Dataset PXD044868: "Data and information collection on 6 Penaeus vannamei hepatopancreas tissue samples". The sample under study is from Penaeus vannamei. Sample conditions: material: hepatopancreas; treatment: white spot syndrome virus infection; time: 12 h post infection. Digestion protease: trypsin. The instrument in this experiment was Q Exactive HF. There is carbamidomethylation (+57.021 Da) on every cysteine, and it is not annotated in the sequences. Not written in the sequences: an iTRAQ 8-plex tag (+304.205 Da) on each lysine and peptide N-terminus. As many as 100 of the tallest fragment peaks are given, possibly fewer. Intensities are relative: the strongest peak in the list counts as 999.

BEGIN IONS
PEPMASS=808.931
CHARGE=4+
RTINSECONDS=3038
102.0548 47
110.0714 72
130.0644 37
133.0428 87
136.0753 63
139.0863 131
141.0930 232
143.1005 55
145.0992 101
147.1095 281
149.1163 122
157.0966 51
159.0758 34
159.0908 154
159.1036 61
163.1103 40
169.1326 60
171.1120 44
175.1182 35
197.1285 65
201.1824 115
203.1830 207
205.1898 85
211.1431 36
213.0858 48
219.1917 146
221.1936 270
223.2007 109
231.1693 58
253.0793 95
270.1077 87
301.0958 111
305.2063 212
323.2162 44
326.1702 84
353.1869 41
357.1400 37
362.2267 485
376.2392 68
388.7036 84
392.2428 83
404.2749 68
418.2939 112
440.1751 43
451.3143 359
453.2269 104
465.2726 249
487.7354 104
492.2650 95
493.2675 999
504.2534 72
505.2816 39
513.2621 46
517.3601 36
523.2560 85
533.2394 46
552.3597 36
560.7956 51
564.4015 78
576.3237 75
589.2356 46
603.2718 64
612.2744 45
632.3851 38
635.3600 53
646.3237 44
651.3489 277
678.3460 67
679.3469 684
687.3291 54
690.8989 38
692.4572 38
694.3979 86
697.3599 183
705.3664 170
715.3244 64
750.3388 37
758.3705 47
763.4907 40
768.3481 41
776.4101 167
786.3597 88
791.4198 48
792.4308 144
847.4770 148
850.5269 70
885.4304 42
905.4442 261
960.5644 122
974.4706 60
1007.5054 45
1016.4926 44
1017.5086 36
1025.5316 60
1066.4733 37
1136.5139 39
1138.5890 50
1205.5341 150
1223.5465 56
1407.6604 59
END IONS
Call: SPSFGSGTLVGVGIGTESDSGWSAQIK
Confidence: strong, 90%
Modified residues: only the fixed ones | Protein match: protein-glutamine gamma-glutamyltransferase (C7M84_009443, A0A423T6S9) | Location: 115-141 | Species: Penaeus vannamei | Precursor neutral mass: 3231.695 Da
Identified fragments: 102.0548: immonium E; 159.0908: immonium W; 392.2428: b1; 451.3143: y1; 564.4015: y2; 576.3237: b3; 692.4572: y3; 763.4907: y4; 850.5269: y5; 1007.5054: b8-H2O; 1025.5316: b8; 1138.5890: b9